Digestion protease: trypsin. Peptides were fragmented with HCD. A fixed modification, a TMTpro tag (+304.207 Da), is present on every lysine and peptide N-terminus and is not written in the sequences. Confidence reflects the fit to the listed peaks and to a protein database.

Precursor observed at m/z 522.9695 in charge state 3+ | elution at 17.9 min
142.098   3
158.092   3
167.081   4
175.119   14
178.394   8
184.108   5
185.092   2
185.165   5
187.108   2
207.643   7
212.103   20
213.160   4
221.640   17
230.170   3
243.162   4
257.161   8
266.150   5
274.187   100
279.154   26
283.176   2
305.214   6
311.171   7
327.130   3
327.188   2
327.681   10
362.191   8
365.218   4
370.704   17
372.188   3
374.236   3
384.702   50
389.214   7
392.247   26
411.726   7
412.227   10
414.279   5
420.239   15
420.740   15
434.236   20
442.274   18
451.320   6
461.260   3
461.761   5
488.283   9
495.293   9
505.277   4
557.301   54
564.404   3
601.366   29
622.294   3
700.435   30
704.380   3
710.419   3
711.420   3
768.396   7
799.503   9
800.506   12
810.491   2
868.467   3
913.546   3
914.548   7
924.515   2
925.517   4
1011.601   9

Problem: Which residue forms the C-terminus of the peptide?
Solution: It is arginine (R).

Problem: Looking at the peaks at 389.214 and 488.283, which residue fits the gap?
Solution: It works out to 99.069, which fits valine (V) (residue mass 99.068).

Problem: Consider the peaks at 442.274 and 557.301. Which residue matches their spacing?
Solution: The two peaks differ by 115.027; this matches aspartate (D), residue mass 115.027.

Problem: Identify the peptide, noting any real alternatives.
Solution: HDPNVVLVDVR
Confidence in the match: 99%

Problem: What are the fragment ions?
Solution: 158.092 [y1-NH3], 175.119 [y1], 184.108 [internal-PN-CO], 185.165 [internal-VL-CO], 212.103 [internal-PN], 213.160 [internal-VL], 221.640 [b1^2+], 257.161 [y2-NH3], 274.187 [y2], 279.154 [b2^2+], 305.214 [whole tag], 311.171 [internal-PNV], 327.130 [internal-DPN], 327.681 [b3^2+], 372.188 [y3-NH3], 384.702 [b4^2+], 389.214 [y3], 414.279 [a1], 434.236 [b5^2+], 442.274 [b1], 488.283 [y4], 557.301 [b2], 601.366 [y5], 700.435 [y6], 768.396 [b4], 799.503 [y7], 913.546 [y8]

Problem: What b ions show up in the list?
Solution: b1, b2, b3, b4 and b5.

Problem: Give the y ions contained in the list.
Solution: y1, y2, y3, y4, y5, y6, y7 and y8.

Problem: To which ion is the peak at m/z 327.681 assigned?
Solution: The ion b3^2+ accounts for m/z 327.681: the first 3 residues (HDP), charge 2+.

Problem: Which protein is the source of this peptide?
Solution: Thiosulfate:glutathione sulfurtransferase (RDL1, Q12305), residues 37 to 47.